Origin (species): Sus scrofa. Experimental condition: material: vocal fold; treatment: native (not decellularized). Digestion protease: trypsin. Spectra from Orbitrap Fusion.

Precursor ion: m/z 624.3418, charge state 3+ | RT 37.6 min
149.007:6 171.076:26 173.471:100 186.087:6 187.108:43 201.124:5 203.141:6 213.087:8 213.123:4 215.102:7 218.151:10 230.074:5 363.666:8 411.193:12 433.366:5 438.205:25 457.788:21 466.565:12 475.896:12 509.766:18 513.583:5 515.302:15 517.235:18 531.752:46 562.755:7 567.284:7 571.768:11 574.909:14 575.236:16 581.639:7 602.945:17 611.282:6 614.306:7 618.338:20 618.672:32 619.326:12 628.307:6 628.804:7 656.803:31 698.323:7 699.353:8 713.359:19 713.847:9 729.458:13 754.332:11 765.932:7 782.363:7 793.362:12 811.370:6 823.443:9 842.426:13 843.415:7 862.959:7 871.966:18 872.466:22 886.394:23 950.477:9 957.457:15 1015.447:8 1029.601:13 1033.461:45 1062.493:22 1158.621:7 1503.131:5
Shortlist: {"KPDSVSVEN[+0.9840]GKDALIVAK": 0.99}
Modified residues: deamidation on N9
Molecular formula: C81H139N21O29
Monoisotopic mass: 1870.0048 Da
Precursor error: -0.6 ppm
Explained intensity: 26%
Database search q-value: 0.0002
Measured neutral mass: 1870.004 Da
Order taken from the database: S4-S6, G10-K11, D12-V16
Peak labels: y2-17 at 201.124, y2 at 218.151, b4-17 at 411.193, y9^2 at 457.788, y10^2 at 515.302, b6 at 614.306, p-18^3 at 618.338, p-17^3 at 618.672, y7 at 729.458, y15^2 at 765.932, y16^2 at 823.443, b8 at 842.426, b17^2 at 862.959, y17^2 at 871.966, y17^2 isotope at 872.466, b9 at 957.457, y10 at 1029.601, y11 at 1158.621